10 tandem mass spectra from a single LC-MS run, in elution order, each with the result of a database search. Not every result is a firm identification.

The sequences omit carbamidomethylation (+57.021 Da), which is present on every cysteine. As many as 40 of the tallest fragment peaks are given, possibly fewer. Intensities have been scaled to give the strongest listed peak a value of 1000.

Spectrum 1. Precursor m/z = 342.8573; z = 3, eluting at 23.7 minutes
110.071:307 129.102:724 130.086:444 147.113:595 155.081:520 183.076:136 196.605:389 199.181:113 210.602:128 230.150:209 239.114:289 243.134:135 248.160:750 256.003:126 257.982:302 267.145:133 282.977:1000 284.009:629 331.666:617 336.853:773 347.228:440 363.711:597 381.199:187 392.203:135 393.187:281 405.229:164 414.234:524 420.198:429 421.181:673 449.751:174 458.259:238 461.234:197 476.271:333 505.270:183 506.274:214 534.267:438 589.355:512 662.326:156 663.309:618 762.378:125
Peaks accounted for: 110.07 (imm. H); 129.10 (y1-H2O+); 130.09 (y1-NH3+); 147.11 (y1+); 183.08 (b2-NH3+); 210.60 (b4-H2O++); 230.15 (y2-H2O+); 239.11 (TH internal); 243.13 (LE internal); 248.16 (y2+); 267.15 (b5-H2O++); 331.67 (b6-H2O++); 336.85 (p-H2O+++); 347.23 (y3+); 363.71 (y6++); 381.20 (b7-H2O++); 405.23 (y7-H2O++); 414.23 (y7++); 420.20 (b4-H2O+); 421.18 (b4-NH3+); 449.75 (y8++); 458.26 (y4-H2O+); 476.27 (y4+); 534.27 (b5-NH3+); 589.36 (y5+); 662.33 (b6-H2O+); 663.31 (b6-NH3+); 762.38 (b7-NH3+)
Assignment: QATHLEVTK, almost certain
From protein: Dipeptidase 3 (DPEP3, Q9H4B8) | Species: Homo sapiens | Neutral mass: 1025.550 Da

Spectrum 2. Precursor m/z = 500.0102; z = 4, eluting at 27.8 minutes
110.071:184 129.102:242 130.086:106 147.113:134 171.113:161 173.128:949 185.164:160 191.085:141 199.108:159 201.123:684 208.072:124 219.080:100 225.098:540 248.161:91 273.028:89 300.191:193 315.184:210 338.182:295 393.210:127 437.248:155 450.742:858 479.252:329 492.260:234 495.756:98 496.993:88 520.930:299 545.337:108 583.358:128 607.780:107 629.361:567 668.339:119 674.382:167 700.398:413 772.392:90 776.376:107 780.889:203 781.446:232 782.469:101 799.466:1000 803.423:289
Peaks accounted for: 110.07 (imm. H); 129.10 (y1-H2O+); 130.09 (y1-NH3+); 147.11 (y1+); 225.10 (b2+); 248.16 (y2+); 338.18 (b3+); 437.25 (b4+); 495.76 (p-NH3++++); 520.93 (y14+++); 668.34 (y12++); 780.89 (y14++)
Assignment: SHLVPQN[+0.9840]GHQATHLEVTK, more likely than not; or SHLVPQNGHQ[+0.9840]ATHLEVTK, less likely
Same sequence; the site is what is uncertain.
From protein: Dipeptidase 3 (DPEP3, Q9H4B8) | Species: Homo sapiens | Neutral mass: 1996.012 Da

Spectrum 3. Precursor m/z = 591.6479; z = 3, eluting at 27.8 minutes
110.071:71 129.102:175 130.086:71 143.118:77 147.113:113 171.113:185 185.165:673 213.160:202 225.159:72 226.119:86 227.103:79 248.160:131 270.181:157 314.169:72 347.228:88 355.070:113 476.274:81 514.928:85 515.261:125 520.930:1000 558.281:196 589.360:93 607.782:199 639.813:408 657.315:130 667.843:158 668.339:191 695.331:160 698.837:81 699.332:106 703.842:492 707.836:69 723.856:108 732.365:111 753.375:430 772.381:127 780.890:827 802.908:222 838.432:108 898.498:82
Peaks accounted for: 110.07 (imm. H); 129.10 (y1-H2O+); 130.09 (y1-NH3+); 147.11 (y1+); 185.17 (a2+); 213.16 (b2+); 248.16 (y2+); 347.23 (y3+); 476.27 (y4+); 515.26 (b10-H2O++); 520.93 (y14+++); 589.36 (y5+); 668.34 (y12++); 723.86 (y13-NH3++); 732.37 (y13++); 772.38 (y14-NH3++); 780.89 (y14++); 898.50 (y8+)
Assignment: LVPQN[+0.9840]GHQATHLEVTK, about even; or LVPQ[+0.9840]NGHQATHLEVTK, less likely; or LVPQNGHQ[+0.9840]ATHLEVTK, less likely
Same sequence; the site is what is uncertain.
From protein: Dipeptidase 3 (DPEP3, Q9H4B8) | Species: Homo sapiens | Neutral mass: 1771.922 Da

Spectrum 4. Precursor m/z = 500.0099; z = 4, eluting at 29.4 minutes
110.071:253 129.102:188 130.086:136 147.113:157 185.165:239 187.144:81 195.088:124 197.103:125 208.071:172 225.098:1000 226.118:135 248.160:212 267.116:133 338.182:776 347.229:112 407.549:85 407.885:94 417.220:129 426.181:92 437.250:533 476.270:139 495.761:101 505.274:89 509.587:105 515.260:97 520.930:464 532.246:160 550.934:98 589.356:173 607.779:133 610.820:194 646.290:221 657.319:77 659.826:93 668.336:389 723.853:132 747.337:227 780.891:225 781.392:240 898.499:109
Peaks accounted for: 110.07 (imm. H); 129.10 (y1-H2O+); 130.09 (y1-NH3+); 147.11 (y1+); 195.09 (GH internal); 197.10 (a2+); 225.10 (b2+); 226.12 (PQ internal); 248.16 (y2+); 338.18 (b3+); 347.23 (y3+); 407.55 (y11+++); 407.89 (y11+++ 13C); 437.25 (b4+); 476.27 (y4+); 505.27 (y9-NH3++); 520.93 (y14+++); 550.93 (b15+++); 589.36 (y5+); 610.82 (y11++); 659.83 (y12-NH3++); 668.34 (y12++); 723.85 (y13-NH3++); 780.89 (y14++); 781.39 (y14++ 13C); 898.50 (y8+)
Assignment: SHLVPQN[+0.9840]GHQATHLEVTK, highly likely
From protein: Dipeptidase 3 (DPEP3, Q9H4B8) | Species: Homo sapiens | Neutral mass: 1996.010 Da

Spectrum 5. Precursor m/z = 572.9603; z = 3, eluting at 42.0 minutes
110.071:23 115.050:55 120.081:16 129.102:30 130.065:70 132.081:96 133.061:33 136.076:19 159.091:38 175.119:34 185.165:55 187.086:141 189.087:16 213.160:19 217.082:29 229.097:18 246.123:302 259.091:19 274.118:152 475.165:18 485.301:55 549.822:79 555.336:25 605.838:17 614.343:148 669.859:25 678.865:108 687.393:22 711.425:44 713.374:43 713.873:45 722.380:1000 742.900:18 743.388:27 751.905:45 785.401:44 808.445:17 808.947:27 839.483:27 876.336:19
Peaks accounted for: 159.09 (imm. W); 185.17 (VL-CO internal); 189.09 (SE-CO internal); 213.16 (VL internal); 217.08 (SE internal); 246.12 (a2+); 274.12 (b2+); 485.30 (y9++); 549.82 (y10++); 614.34 (y11++); 669.86 (y12-H2O++); 678.87 (y12++); 711.43 (y7-NH3+); 713.37 (y13-H2O++); 713.87 (y13-NH3++); 722.38 (y13++); 839.48 (y8-NH3+)
Assignment: SWSEEELQGVLRGNL, more likely than not
Neutral mass: 1715.859 Da

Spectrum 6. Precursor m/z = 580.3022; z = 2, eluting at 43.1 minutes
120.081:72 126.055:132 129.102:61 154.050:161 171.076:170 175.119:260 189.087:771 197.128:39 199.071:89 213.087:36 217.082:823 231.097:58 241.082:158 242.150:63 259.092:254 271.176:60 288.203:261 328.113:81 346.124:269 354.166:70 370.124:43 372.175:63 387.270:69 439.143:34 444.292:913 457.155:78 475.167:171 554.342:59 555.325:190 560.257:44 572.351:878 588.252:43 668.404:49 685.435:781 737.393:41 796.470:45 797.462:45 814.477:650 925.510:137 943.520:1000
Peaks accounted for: 175.12 (y1+); 189.09 (a2+); 199.07 (b2-H2O+); 217.08 (b2+); 231.10 (EE-CO internal); 241.08 (EE-H2O internal); 242.15 (LQ internal); 259.09 (EE internal); 271.18 (y2-NH3+); 288.20 (y2+); 328.11 (b3-H2O+); 346.12 (b3+); 354.17 (EEL-H2O internal); 372.18 (EEL internal); 387.27 (y3+); 444.29 (y4+); 457.16 (b4-H2O+); 475.17 (b4+); 555.33 (y5-NH3+); 560.26 (a5+); 572.35 (y5+); 588.25 (b5+); 668.40 (y6-NH3+); 685.44 (y6+); 796.47 (y7-H2O+); 814.48 (y7+); 925.51 (y8-H2O+); 943.52 (y8+)
Assignment: SEEELQGVLR, almost certain
Neutral mass: 1158.590 Da

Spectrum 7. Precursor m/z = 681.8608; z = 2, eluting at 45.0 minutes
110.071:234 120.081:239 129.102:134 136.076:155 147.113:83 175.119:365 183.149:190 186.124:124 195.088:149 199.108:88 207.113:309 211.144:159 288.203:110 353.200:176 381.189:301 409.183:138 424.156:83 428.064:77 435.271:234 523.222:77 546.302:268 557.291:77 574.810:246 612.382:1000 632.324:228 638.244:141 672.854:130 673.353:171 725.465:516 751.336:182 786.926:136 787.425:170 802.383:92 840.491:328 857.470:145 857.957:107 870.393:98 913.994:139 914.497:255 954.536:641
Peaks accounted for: 110.07 (imm. H); 175.12 (y1+); 183.15 (LP-CO internal); 195.09 (GH internal); 211.14 (LP internal); 288.20 (y2+); 381.19 (a4+); 409.18 (b4+); 424.16 (DGHN internal); 523.22 (b5+); 546.30 (y9++); 574.81 (y10++); 612.38 (y5+); 632.32 (y11++); 672.85 (p-H2O++); 673.35 (p-H2O++ 13C); 725.47 (y6+); 751.34 (b7+); 840.49 (y7+); 954.54 (y8+)
Assignment: VDGHNDLPQVLR, almost certain
From protein: Dipeptidase 3 (DPEP3, Q9H4B8) | Species: Homo sapiens | Neutral mass: 1361.707 Da

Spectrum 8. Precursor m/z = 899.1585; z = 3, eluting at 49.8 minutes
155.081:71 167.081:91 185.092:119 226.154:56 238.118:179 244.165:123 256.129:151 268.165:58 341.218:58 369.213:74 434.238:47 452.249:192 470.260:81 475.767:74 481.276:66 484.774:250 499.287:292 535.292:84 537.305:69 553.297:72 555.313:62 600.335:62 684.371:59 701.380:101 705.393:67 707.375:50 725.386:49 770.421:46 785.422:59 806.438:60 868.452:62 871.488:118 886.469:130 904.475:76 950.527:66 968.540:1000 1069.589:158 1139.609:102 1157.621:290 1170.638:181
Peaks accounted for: 155.08 (PG internal); 167.08 (SP-H2O internal); 185.09 (SP internal); 226.15 (y2-H2O+); 238.12 (TPG-H2O internal); 244.17 (y2+); 256.13 (TPG internal); 268.17 (PGL internal); 369.21 (PSAL internal); 470.26 (PSALT internal); 475.77 (y10-H2O++); 481.28 (y5-H2O+); 484.77 (y10++); 499.29 (y5+); 535.29 (y11++); 537.31 (b6-H2O+); 555.31 (b6+); 600.34 (y6+); 684.37 (b7-H2O+); 701.38 (y7+); 785.42 (b8-H2O+); 871.49 (y9+); 886.47 (b9-H2O+); 904.48 (b9+); 950.53 (y10-H2O+); 968.54 (y10+); 1069.59 (y11+); 1139.61 (b12-H2O+); 1157.62 (b12+); 1170.64 (y12+)
Assignment: LGSPSLFTTPGVPSALTTPGLTTPGTPK, highly likely
From protein: Dipeptidase 3 (DPEP3, Q9H4B8) | Species: Homo sapiens | Neutral mass: 2694.454 Da

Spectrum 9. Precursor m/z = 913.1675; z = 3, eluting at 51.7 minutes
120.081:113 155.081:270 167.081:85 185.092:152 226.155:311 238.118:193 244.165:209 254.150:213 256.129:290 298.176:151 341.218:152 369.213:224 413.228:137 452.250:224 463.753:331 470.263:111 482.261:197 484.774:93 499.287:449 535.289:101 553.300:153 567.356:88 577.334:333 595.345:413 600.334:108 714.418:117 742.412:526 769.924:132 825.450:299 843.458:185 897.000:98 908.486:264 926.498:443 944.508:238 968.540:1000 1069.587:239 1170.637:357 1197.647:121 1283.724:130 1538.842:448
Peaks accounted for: 120.08 (imm. F); 226.16 (y2-H2O+); 238.12 (TPG-H2O internal); 244.17 (y2+); 254.15 (PGV internal); 256.13 (TPG internal); 298.18 (PSL internal); 369.21 (PSAL internal); 470.26 (PSALT internal); 482.26 (y5-NH3+); 484.77 (y10++); 499.29 (y5+); 600.33 (y6+); 769.92 (y16++); 968.54 (y10+); 1069.59 (y11+); 1170.64 (y12+); 1283.72 (y13+); 1538.84 (y16+)
Assignment: [+42.0106]-LGSPSLFTTPGVPSALTTPGLTTPGTPK, highly likely
From protein: Dipeptidase 3 (DPEP3, Q9H4B8) | Species: Homo sapiens | Neutral mass: 2736.481 Da

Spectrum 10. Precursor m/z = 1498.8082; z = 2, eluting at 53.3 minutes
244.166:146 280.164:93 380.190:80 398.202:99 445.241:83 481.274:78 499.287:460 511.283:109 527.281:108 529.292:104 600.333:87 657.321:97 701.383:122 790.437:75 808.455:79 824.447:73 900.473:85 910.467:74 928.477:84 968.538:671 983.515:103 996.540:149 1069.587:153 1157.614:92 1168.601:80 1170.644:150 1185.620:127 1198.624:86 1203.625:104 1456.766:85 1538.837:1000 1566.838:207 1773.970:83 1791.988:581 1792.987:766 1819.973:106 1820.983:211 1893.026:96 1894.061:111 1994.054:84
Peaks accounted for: 244.17 (y2+); 445.24 (PSLF internal); 481.27 (y5-H2O+); 499.29 (y5+); 600.33 (y6+); 701.38 (y7+); 968.54 (y10+); 1069.59 (y11+); 1170.64 (y12+); 1538.84 (y16+); 1773.97 (y19-H2O+); 1791.99 (y19+); 1792.99 (y19+ 13C); 1893.03 (y20+); 1994.05 (y21+)
Assignment: LSTLGSPSLFTTPGVPSALTTPGLTTPGTPK, highly likely
From protein: Dipeptidase 3 (DPEP3, Q9H4B8) | Species: Homo sapiens | Neutral mass: 2995.602 Da

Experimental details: Source organism: Homo sapiens. Ion dissociation was performed by HCD.